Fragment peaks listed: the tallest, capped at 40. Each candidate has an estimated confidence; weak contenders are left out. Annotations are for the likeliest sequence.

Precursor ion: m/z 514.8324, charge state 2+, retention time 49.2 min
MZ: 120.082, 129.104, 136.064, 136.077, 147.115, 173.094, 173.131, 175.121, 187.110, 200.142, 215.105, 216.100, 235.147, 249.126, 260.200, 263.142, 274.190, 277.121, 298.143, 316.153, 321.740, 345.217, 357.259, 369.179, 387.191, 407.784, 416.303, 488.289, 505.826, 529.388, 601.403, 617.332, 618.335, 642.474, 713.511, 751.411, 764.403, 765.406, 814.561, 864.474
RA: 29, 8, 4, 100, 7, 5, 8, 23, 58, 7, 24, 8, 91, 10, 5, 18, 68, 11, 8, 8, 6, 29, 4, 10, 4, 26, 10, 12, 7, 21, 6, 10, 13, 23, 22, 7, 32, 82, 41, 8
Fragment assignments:
175.121 → y1
187.110 → a2
215.105 → b2
298.143 → b3-H2O
316.153 → b3
321.740 → y5^2+
357.259 → y6^2+
369.179 → b4-H2O
387.191 → b4
407.784 → y7^2+
416.303 → y3
505.826 → precursor-H2O^2+
529.388 → y4
642.474 → y5
713.511 → y6
814.561 → y7
Rank 1: DVTALLLKR (99%)
Modified residues: none
Molecular formula: C46H85N13O13
Monoisotopic mass: 1027.6390 Da
Precursor mass error: +10.9 ppm
Bond coverage: 6 of 8
Species: Leuconostoc gelidum
Order taken from the database: D1-V2, L7-K8

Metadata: The sample: material: bacterial cells; medium: meat simulation medium; time: exponential growth phase. The digestion used trypsin. Spectra were recorded on Q Exactive HF-X using HCD fragmentation.